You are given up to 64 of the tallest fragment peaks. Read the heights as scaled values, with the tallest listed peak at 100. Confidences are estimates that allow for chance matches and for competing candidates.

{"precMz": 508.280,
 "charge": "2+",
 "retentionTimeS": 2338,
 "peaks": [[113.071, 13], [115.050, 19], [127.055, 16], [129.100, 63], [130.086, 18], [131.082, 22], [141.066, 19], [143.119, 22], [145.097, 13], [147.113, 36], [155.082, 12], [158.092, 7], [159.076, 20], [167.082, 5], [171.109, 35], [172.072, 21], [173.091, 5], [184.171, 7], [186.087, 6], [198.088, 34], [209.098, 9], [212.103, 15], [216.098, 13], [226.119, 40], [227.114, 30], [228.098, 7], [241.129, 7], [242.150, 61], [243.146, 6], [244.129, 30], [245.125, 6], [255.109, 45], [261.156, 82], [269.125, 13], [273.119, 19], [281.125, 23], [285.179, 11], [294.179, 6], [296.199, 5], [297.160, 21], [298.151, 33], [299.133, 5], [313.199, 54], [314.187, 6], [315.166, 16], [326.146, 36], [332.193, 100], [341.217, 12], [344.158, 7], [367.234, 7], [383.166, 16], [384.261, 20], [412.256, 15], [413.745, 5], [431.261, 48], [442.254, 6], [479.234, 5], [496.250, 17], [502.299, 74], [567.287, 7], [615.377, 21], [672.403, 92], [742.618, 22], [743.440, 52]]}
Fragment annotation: y1 147.113; y2 261.156; y3 332.193; y4 431.261; y5 502.299; y6 615.377; y7 672.403; y8 743.440; b2 115.050; b3 172.072; b4 273.119; b5 344.158; y1-NH3 130.086; y2-H2O 243.146; y2-NH3 244.129; y3-NH3 315.166; y9-H2O²⁺ 413.745; y10-H2O²⁺ 442.254; b4-H2O 255.109; b5-H2O 326.146; b6-H2O 383.166; b7-H2O 496.250; b8-H2O 567.287; a4 245.125; internal-GT-CO 131.082; internal-GT-H2O 141.066; internal-TA-CO 145.097; internal-TA-H2O 155.082; internal-AN-CO 158.092; internal-GT 159.076; internal-TA 173.091; internal-AN 186.087; internal-GGT-H2O 198.088; internal-GGT 216.098; internal-AGL 242.150; internal-GLAV 341.217
Proposed peptides: {"GGGTAGLAVANK": "99%"}
Mods: none
Molecular formula: C42H74N14O15
Share of listed intensity explained: 66%
Specificity: one end was not made by the enzyme
Order not shown by the fragments: none

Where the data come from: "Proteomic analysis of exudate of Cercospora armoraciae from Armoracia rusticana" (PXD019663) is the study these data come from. Source organism: Cercospora armoraciae. Enzyme used for proteolysis: trypsin. The instrument in this experiment was Orbitrap Fusion Lumos.